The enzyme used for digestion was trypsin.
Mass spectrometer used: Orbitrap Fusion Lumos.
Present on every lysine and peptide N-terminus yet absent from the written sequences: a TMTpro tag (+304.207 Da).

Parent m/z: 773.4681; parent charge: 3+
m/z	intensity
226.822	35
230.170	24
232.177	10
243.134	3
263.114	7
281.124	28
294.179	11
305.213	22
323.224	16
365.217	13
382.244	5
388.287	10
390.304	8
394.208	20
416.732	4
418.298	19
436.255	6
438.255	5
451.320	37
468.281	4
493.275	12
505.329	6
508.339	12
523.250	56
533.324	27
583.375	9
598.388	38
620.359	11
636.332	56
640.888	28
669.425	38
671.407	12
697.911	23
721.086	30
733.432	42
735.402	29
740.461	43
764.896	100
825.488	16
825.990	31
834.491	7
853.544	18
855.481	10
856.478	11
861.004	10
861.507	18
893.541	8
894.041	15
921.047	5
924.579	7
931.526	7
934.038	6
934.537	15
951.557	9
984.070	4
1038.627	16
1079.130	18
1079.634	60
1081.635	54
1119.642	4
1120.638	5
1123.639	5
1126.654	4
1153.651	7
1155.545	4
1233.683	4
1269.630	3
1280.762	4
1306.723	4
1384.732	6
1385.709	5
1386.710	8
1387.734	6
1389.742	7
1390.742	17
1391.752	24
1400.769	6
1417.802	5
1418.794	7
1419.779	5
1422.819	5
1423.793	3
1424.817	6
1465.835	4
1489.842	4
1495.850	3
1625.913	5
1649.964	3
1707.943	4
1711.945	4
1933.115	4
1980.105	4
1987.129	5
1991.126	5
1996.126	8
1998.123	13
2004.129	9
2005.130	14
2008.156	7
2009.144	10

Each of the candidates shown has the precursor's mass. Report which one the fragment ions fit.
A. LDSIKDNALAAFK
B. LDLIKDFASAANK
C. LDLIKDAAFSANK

Best fit: A
Matched b and y ions by option: 22 for A, 5 for B and 5 for C.

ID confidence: 0.99
Matched peaks: 305.213 tag ion; 390.304 a1; 418.298 b1; 451.320 y1; 505.329 a2; 533.324 b2; 583.375 b5²⁺; 598.388 y2; 620.359 b3; 640.888 b6²⁺; 669.425 y3; 697.911 b7²⁺; 733.432 b4; 740.461 y4; 825.488 b10²⁺; 825.990 b10²⁺+i; 853.544 y5; 861.004 b11²⁺; 861.507 b11²⁺+i; 893.541 y11²⁺; 894.041 y11²⁺+i; 924.579 y6; 934.537 b12²⁺; 1038.627 y7; 1153.651 y8; 1280.762 b6; 1465.835 b8; 1649.964 b10